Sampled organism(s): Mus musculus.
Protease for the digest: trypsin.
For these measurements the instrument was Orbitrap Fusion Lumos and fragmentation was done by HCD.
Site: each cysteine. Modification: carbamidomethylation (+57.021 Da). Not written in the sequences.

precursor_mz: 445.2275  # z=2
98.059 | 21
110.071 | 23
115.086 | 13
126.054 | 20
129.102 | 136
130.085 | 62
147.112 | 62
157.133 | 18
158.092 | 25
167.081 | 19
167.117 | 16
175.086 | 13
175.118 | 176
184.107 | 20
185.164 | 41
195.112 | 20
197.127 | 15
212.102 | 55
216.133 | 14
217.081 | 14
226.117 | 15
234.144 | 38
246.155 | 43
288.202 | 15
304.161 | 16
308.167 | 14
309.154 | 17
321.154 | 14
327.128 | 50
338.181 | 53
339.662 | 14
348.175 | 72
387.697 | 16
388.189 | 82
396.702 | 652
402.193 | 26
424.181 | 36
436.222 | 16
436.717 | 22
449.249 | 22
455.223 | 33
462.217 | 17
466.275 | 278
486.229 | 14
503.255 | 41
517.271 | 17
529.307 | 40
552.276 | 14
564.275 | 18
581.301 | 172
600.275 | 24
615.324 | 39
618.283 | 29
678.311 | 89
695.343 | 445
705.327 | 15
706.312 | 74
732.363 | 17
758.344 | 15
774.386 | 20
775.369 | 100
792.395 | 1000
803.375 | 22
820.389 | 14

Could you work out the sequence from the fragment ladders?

The 2+ precursor at m/z 445.2275 corresponds to a neutral mass of 888.440 Da.

y ions read from the C-terminal end; the starting point is water plus a proton (19.018):
y1 175.118: +156.100 = R
y2 338.181: +163.063 = Y
y3 466.275: +128.094 = K
y4 581.301: +115.026 = D
y5 695.343: +114.042 = N
y6 792.395: +97.052 = P
Last y ion to whole peptide (MH+): 97.05 = P

b-ion ladder, read starting at the N-terminus, from a single proton (1.007):
b2 195.112: +194.105 = possibly P + P
b3 309.154: +114.042 = N
b4 424.181: +115.027 = D
b5 552.276: +128.095 = K
Mass difference, last b ion to MH+ minus H2O: 319.16 = a gap that could be R + Y

It matches PPNDKYR, which is 888.445 Da by calculation.

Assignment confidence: firm
Marked peaks: y1-NH3 158.092, a2 167.117, y1 175.118, internal-PN-CO 184.107, b2 195.112, internal-PN 212.102, b3 309.154, y2-NH3 321.154, internal-PND 327.128, y2 338.181, y5-NH3++ 339.662, y5++ 348.175, y6-H2O++ 387.697, y6-NH3++ 388.189, y6++ 396.702, b4 424.181, precursor-H2O++ 436.222, precursor-NH3++ 436.717, y3-NH3 449.249, internal-PNDK 455.223, y3 466.275, b5 552.276, y4-NH3 564.275, y4 581.301, internal-PNDKY 618.283, y5-NH3 678.311, y5 695.343, y6-H2O 774.386, y6-NH3 775.369, y6 792.395